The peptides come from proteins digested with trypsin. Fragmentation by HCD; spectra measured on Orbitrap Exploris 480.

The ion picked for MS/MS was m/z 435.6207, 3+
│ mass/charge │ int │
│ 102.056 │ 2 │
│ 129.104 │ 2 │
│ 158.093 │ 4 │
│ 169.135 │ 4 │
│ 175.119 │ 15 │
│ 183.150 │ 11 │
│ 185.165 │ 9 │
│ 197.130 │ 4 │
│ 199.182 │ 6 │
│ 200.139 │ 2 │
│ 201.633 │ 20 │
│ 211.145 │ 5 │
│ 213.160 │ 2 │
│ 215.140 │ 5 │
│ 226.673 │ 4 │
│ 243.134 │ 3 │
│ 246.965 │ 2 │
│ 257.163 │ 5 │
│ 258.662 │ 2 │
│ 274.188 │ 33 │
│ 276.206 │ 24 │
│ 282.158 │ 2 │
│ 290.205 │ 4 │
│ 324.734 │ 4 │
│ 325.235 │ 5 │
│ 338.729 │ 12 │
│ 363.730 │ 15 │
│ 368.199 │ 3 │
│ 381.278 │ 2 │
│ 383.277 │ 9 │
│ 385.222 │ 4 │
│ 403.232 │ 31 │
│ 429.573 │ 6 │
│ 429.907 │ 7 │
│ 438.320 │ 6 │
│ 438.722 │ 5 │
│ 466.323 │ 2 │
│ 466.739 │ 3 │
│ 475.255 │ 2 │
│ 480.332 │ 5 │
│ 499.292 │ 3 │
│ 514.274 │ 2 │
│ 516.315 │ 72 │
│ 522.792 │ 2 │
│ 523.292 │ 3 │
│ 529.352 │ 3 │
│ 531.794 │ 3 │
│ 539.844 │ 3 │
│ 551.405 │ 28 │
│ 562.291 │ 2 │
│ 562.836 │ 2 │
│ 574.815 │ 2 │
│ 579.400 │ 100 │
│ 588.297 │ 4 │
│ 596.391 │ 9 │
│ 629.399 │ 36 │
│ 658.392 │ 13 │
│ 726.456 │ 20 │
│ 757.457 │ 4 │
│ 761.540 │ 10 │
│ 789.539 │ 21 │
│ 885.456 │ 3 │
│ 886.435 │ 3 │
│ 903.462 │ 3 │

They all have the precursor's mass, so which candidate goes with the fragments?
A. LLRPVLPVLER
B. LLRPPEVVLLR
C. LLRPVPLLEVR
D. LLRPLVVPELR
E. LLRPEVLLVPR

C
Ion types: b and y; matched: 12 for A, 5 for B, 16 for C, 5 for D and 5 for E.

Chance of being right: 99%
Assigned peaks: 175.12 is y_1 +R, 274.19 is y_2 +V, 403.23 is y_3 +E, 516.32 is y_4 +L, 258.66 is y_4 2+, 629.40 is y_5 +L, 726.46 is y_6 +P, 363.73 is y_6 2+, 539.84 is y_9 2+ +RPV, 596.39 is y_10 2+ +L, 383.28 is b_3 +LLR, 480.33 is b_4 +P, 579.40 is b_5 +V, 290.21 is b_5 2+, 338.73 is b_6 2+ +P, 789.54 is b_7 +L, 158.09 is y_1-NH3, 257.16 is y_2-NH3, 385.22 is y_3-H2O, 499.29 is y_4-NH3, 199.18 is a_2, 551.41 is a_5, 761.54 is a_7, 169.14 is PV-CO internal, 183.15 is PL-CO internal, 197.13 is PV internal, 211.15 is PL internal, 215.14 is LE-CO internal, 243.13 is LE internal, 102.06 is Imm-E